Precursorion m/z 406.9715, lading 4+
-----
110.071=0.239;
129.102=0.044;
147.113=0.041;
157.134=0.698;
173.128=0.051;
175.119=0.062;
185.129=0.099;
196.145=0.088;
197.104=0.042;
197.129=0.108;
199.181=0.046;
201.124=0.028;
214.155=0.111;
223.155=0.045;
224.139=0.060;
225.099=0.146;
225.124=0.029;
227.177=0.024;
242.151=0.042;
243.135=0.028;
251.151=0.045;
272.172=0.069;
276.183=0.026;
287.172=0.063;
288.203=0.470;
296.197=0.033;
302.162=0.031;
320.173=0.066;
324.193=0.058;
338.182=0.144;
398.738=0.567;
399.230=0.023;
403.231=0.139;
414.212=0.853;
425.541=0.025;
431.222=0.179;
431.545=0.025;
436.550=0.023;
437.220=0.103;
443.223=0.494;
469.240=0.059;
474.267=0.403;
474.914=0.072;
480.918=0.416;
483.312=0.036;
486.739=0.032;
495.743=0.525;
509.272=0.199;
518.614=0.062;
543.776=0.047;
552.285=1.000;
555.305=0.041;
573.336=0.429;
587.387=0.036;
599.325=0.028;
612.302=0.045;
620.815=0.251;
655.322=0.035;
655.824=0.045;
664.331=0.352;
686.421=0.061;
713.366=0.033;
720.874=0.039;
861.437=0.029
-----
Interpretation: AILSHLEMNSTRPR
Probability: 0.99
PTMs: none; Elemental formula: C68H117N23O21S; Theoretical neutral mass: 1623.8515 Da; Error: +3.3 ppm; Backbone bonds with an ion: 9 of 13; Order not shown by the fragments: M8-R12
Labelled peaks:
* 175.119 = y1
* 272.172 = y2
* 861.437 = y7
* 431.222 = y7(2+)
* 495.743 = y8(2+)
* 552.285 = y9(2+)
* 620.815 = y10(2+)
* 414.212 = y10(3+)
* 664.331 = y11(2+)
* 443.223 = y11(3+)
* 720.874 = y12(2+)
* 480.918 = y12(3+)
* 518.614 = y13(3+)
* 185.129 = b2
* 599.325 = y5-NH3
* 713.366 = y6-NH3
* 486.739 = y8-H2O(2+)
* 543.776 = y9-NH3(2+)
* 612.302 = y10-NH3(2+)
* 655.322 = y11-H2O(2+)
* 655.824 = y11-NH3(2+)
* 157.134 = a2
* 173.128 = int. LS-CO
* 197.104 = int. SH-CO
* 199.181 = int. IL-CO
* 201.124 = int. LS
* 223.155 = int. HL-CO
* 225.099 = int. SH
* 225.124 = int. LE-H2O
* 227.177 = int. IL
* 243.135 = int. LE
* 251.151 = int. HL
* 320.173 = int. LSH-H2O
* 338.182 = int. LSH
* 110.071 = Imm-H
Likely also present: QLVADLR, 2+, precursor 407.74. Ions: b2 242.151, y2 288.203, y3 403.231, y4 474.267, y5 573.336, y6 686.421

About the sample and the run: The sample originates from Akkermansia muciniphila ATCC BAA-835. Recorded for this sample: strain: MucT (ATCC BAA-835); material: cells; medium: basal medium; treatment: vehicle control; time: 12 h. Proteolytic enzyme: trypsin. Setup: Orbitrap Exploris 480, HCD.